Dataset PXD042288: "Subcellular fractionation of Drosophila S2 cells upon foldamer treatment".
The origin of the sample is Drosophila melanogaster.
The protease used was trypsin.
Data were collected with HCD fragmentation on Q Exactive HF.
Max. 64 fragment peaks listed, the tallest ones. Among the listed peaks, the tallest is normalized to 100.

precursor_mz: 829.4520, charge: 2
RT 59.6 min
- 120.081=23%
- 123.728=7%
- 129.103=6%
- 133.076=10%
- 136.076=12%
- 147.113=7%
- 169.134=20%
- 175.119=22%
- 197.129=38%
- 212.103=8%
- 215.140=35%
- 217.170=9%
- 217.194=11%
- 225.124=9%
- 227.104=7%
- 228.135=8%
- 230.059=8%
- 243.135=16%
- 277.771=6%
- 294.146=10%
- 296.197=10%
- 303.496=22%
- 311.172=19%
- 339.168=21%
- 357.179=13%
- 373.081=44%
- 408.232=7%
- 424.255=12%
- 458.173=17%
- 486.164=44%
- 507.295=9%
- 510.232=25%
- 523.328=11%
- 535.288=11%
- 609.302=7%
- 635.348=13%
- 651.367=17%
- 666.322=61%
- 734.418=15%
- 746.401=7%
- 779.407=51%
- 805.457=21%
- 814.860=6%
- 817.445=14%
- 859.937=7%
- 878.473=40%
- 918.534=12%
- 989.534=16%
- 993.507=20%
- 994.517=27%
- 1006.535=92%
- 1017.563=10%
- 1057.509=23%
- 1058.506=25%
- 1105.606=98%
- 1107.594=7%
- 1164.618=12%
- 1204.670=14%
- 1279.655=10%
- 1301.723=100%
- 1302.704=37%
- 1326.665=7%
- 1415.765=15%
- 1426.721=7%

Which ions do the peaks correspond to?
175.12 [y1 +R], 510.23 [y4 +GYD], 609.30 [y5 +V], 666.32 [y6 +G], 779.41 [y7 +L], 878.47 [y8 +V], 1006.54 [y9 +Q], 1105.61 [y10 +V], 1204.67 [y11 +V], 1301.72 [y12 +P], 651.37 [y12^2+], 1415.77 [y13 +N], 243.14 [b2 +EI], 357.18 [b3 +N], 225.12 [b2-18], 339.17 [b3-18], 535.29 [b5-18], 215.14 [a2], 169.13 [internal-PV-28], 197.13 [internal-PV], 212.10 [internal-NP], 228.14 [internal-IN], 296.20 [internal-PVV], 311.17 [internal-NPV], 424.26 [internal-INPV], 523.33 [internal-PVVQV], 136.08 [Y immonium]

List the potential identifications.
1. EINPVVQVLGVGYDR - confident, 99%